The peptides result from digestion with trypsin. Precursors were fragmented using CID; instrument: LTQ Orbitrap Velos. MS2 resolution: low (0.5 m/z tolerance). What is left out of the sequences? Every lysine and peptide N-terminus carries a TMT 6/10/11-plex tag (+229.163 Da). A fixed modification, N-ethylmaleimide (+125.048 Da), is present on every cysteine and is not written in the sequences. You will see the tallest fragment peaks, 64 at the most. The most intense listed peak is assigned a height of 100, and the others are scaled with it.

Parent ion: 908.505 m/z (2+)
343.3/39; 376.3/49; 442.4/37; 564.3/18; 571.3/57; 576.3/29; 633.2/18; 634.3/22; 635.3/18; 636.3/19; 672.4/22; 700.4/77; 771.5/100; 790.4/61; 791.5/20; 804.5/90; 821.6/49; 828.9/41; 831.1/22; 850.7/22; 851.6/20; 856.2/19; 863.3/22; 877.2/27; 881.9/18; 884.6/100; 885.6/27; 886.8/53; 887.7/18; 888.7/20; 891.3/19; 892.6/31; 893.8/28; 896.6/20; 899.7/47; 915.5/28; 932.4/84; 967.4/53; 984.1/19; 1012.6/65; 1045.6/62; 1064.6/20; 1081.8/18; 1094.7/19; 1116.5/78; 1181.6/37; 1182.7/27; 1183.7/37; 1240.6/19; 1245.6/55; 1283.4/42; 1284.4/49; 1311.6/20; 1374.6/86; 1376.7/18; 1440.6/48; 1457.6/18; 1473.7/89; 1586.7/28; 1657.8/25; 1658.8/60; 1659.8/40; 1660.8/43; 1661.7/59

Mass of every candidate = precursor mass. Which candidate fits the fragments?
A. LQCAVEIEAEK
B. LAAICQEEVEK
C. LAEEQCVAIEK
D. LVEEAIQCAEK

Option D, LVEEAIQCAEK. How many b and y ions match? 7 for A, 5 for B, 6 for C and 19 for D.

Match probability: 0.99
Interpreted peaks:
ion	m/z
b1	343.3
y1	376.3
b2	442.4
b3	571.3
y3	576.3
a4	672.4
b4	700.4
b5	771.5
y4	804.5
b6	884.6
b6 M+1	885.6
p-18^2	899.7
y5-17	915.5
y5	932.4
b7	1012.6
y6	1045.6
y7	1116.5
b8	1240.6
y8	1245.6
b9	1311.6
y9	1374.6
b10	1440.6
y10	1473.7